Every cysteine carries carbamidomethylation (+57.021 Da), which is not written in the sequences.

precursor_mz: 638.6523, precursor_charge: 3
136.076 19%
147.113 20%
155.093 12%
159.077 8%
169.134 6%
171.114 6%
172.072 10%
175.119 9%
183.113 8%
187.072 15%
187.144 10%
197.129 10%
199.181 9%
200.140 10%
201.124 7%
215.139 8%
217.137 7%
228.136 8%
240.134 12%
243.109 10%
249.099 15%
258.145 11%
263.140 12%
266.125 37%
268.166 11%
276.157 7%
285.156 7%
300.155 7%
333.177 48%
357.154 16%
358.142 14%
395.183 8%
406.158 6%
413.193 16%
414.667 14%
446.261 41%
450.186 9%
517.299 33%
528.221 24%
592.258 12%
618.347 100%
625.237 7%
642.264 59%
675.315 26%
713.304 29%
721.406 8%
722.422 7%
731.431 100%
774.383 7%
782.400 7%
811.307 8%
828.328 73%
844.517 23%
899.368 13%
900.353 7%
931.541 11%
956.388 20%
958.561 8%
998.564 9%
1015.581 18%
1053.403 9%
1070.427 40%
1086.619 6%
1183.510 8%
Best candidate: HQFDNADAGNLLTALGEK
How sure: secure
Molecular formula: C82H128N24O29
Monoisotopic mass: 1912.9279 Da
Bonds covered: 16 of 17
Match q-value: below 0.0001
Neutral mass: 1912.935 Da
Order not shown by the fragments: H1-Q2
Peak annotations: 731.431 y7; 618.347 y6; 828.328 b7; 642.264 b5; 333.177 y3; 446.261 y4; 1070.427 b10; 266.125 b2; 517.299 y5; 713.304 b6; 528.221 b4; 844.517 y8; 147.113 y1; 956.388 b9; 1015.581 y10; 413.193 b3; 357.154 b6^2+; 187.072 internal AD; 249.099 b2-NH3; 414.667 b7^2+; 899.368 b8; 592.258 b11^2+; 258.145 y2-H2O; 197.129 internal LT-H2O; 243.109 internal AGN; 200.140 internal NL-CO; 187.144 internal LT-CO; 172.072 internal GN; 450.186 b8^2+; 1053.403 b10-NH3; 811.307 b7-NH3; 159.077 internal AD-CO; 958.561 y9; 215.139 internal LT; 395.183 b3-H2O; 228.136 internal NL; 1183.510 b11; 300.155 internal LGE; 625.237 b5-NH3; 276.157 y2; 285.156 internal GNL; 171.114 internal LG; 406.158 b7-NH3^2+; 1086.619 y11

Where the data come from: Protease for the digest: trypsin. Precursor fragmentation: HCD.